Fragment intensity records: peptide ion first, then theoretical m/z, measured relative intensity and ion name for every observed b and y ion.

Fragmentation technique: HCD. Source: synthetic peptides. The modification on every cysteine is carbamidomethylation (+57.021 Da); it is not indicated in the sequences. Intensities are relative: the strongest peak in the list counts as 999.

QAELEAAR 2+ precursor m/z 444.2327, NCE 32
ion at 446.236, 999 "y4+"
ion at 317.193, 719 "y3+"
ion at 688.362, 689 "y6+"
ion at 559.320, 669 "y5+"
ion at 175.119, 340 "y1+"
ion at 759.400, 260 "y7+"
ion at 246.156, 210 "y2+"
ion at 200.103, 150 "b2+"
ion at 329.146, 70 "b3+"
ion at 280.164, 40 "y5++"
ion at 713.346, 10 "b7+"

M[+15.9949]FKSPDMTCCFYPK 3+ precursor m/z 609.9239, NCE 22
ion at 244.166, 999 "y2+"
ion at 874.359, 999 "y6+"
ion at 714.328, 649 "y5+"
ion at 722.318, 589 "b6+"
ion at 975.406, 549 "y7+"
ion at 488.207, 460 "y7++"
ion at 437.683, 400 "y6++"
ion at 853.358, 400 "b7+"
ion at 477.707, 380 "b8++"
ion at 407.229, 320 "y3+"
ion at 427.183, 240 "b7++"
ion at 147.113, 190 "y1+"
ion at 361.663, 190 "b6++"
ion at 554.297, 190 "y4+"
ion at 792.803, 160 "b12++"
ion at 553.727, 150 "y8++"
ion at 954.406, 130 "b8+"
ion at 711.271, 120 "b11++"
ion at 637.737, 100 "b10++"
ion at 767.330, 100 "y12++"
ion at 295.111, 80 "b2+"
ion at 510.238, 80 "b4+"
ion at 357.668, 70 "y5++"
ion at 557.722, 70 "b9++"
ion at 1106.447, 60 "y8+"
ion at 840.865, 50 "y13++"
ion at 659.767, 40 "y10++"
ion at 703.283, 40 "y11++"
ion at 423.206, 30 "b3+"

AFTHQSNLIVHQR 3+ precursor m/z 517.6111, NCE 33
ion at 539.305, 999 "y4+"
ion at 440.236, 559 "y3+"
ion at 899.437, 290 "b8+"
ion at 652.389, 280 "y5+"
ion at 786.353, 240 "b7+"
ion at 220.622, 180 "y3++"
ion at 175.119, 140 "y1+"
ion at 270.156, 140 "y4++"
ion at 303.178, 130 "y2+"
ion at 616.336, 110 "y10++"
ion at 219.113, 90 "b2+"
ion at 666.860, 90 "y11++"
ion at 450.222, 70 "b8++"
ion at 585.278, 60 "b5+"
ion at 966.548, 60 "y8+"
ion at 393.680, 50 "b7++"
ion at 765.473, 50 "y6+"
ion at 1012.521, 50 "b9+"
ion at 326.698, 40 "y5++"
ion at 457.219, 40 "b4+"
ion at 547.807, 40 "y9++"
ion at 672.310, 40 "b6+"
ion at 1094.607, 40 "y9+"
ion at 483.778, 30 "y8++"
ion at 879.516, 30 "y7+"
ion at 320.160, 20 "b3+"
ion at 383.240, 20 "y6++"

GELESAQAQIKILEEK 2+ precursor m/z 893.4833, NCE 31
ion at 1071.641, 999 "y9+"
ion at 187.071, 949 "b2+"
ion at 300.155, 909 "b3+"
ion at 759.461, 879 "y6+"
ion at 518.282, 839 "y4+"
ion at 276.155, 669 "y2+"
ion at 1357.769, 599 "y12+"
ion at 1000.604, 539 "y8+"
ion at 1199.699, 539 "y10+"
ion at 631.366, 529 "y5+"
ion at 800.451, 470 "y14++"
ion at 405.198, 450 "y3+"
ion at 872.545, 450 "y7+"
ion at 679.388, 430 "y12++"
ion at 1270.737, 410 "y11+"
ion at 147.113, 370 "y1+"
ion at 743.909, 370 "y13++"
ion at 429.198, 330 "b4+"
ion at 587.267, 290 "b6+"
ion at 786.363, 230 "b8+"
ion at 1027.505, 230 "b10+"
ion at 1268.684, 220 "b12+"
ion at 635.872, 190 "y11++"
ion at 715.326, 190 "b7+"
ion at 914.421, 170 "b9+"
ion at 516.230, 160 "b5+"
ion at 1381.769, 160 "b13+"
ion at 1486.811, 150 "y13+"
ion at 1155.600, 70 "b11+"

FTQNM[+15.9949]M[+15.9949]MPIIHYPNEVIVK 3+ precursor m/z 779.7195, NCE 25
ion at 980.988, 999 "y16++"
ion at 711.411, 899 "y12++"
ion at 1045.018, 500 "y17++"
ion at 798.472, 400 "y7+"
ion at 850.449, 400 "y14++"
ion at 776.931, 300 "y13++"
ion at 923.967, 300 "y15++"
ion at 961.535, 300 "y8+"
ion at 147.113, 200 "y1+"
ion at 249.123, 200 "b2+"
ion at 549.801, 200 "y9++"
ion at 1095.541, 200 "y18++"
ion at 1098.594, 200 "y9+"